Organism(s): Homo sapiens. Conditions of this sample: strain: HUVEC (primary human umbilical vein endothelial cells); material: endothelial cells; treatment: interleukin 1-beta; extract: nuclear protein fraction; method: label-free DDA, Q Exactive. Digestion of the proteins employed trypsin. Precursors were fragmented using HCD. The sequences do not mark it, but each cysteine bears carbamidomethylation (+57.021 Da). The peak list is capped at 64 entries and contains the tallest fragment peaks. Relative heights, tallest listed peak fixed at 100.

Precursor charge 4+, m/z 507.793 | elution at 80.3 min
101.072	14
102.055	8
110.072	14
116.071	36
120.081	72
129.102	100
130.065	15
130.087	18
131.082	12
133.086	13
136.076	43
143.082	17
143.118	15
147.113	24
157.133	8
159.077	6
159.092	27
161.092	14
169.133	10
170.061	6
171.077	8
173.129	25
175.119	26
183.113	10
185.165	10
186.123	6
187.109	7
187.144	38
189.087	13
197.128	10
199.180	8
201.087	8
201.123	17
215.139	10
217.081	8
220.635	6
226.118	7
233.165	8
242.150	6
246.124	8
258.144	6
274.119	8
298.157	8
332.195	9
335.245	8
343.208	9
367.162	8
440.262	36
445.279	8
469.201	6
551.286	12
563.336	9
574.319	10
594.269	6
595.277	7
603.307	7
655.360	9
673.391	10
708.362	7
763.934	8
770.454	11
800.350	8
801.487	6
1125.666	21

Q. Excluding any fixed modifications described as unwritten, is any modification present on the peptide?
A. Modifications to report: none.

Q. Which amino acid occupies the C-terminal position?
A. The residue is lysine (K).

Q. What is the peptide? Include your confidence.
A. {"STVTLSWKPVQKVEIGQK": "99%"}

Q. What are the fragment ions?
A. 101.07: immonium Q | 102.06: immonium E | 129.10: y1-H2O | 130.09: y1-NH3 | 147.11: y1 | 159.09: immonium W | 161.09: a2 | 171.08: b2-H2O | 189.09: b2 | 258.14: y2-NH3 | 332.20: y3 | 445.28: y4 | 563.34: y10 2+ | 574.32: y5 | 673.39: y6 | 763.93: y13 2+ | 801.49: y7 | 1125.67: y10

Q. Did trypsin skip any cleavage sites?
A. The number of missed sites is 1: after K12.